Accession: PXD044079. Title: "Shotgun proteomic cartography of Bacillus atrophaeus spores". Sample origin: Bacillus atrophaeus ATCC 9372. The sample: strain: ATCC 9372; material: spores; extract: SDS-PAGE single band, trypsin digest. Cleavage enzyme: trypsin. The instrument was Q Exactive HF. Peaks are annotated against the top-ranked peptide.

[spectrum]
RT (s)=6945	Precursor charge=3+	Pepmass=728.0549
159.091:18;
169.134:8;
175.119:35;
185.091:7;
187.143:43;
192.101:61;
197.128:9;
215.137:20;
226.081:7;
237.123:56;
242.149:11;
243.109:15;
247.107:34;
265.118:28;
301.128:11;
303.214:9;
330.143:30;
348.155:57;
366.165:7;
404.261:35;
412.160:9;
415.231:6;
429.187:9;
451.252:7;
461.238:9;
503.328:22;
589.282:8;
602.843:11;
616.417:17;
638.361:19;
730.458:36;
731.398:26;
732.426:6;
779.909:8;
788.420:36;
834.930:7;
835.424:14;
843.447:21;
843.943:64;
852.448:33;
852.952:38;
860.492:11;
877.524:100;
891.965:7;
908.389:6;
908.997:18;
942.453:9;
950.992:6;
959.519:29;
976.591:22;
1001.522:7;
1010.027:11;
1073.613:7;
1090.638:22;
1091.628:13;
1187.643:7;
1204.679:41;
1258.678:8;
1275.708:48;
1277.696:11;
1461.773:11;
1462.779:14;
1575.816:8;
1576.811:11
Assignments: 877.52 (y7), 843.94 (y14-NH3++), 348.16 (b3-H2O), 237.12 (a2), 1275.71 (y11), 187.14 (TI-CO internal), 1204.68 (y10), 852.95 (y14++ M+1), 730.46 (y6), 788.42 (y13++), 175.12 (y1), 404.26 (y3), 247.11 (b2-H2O), 852.45 (y14++), 959.52 (y16++), 265.12 (b2), 731.40 (y12++), 503.33 (y4), 976.59 (y8), 1090.64 (y9), 843.45 (y14-H2O++), 215.14 (TI internal), 638.36 (y11++), 159.09 (immonium W), 909.00 (y15++), 616.42 (y5), 243.11 (QN internal), 1462.78 (y12 M+1), 301.13 (NW internal), 860.49 (y7-NH3), 602.84 (y10++), 1576.81 (y13 M+1), 242.15 (IQ internal), 1010.03 (y17++), 1461.77 (y12), 429.19 (QNW internal), 197.13 (TI-H2O internal), 461.24 (b4-H2O), 303.21 (y2), 1258.68 (y11-NH3), 779.91 (y13-NH3++), 1575.82 (y13), 366.17 (b3), 1001.52 (y17-NH3++), 1073.61 (y9-NH3), 1187.64 (y10-NH3), 950.99 (y16-NH3++)
Candidates, best first:
* YTTIQNWANNVFNLVTKR (almost certain, 99%)
Monoisotopic mass: 2181.1331 Da | Backbone bonds with an ion: 17 of 17 | Protein: FeS cluster formation protein (BATR1942_14250, A0ABM5M0W1) | Position in protein: 258-275 | Taxon: Bacillus atrophaeus | Neutral mass: 2181.143 Da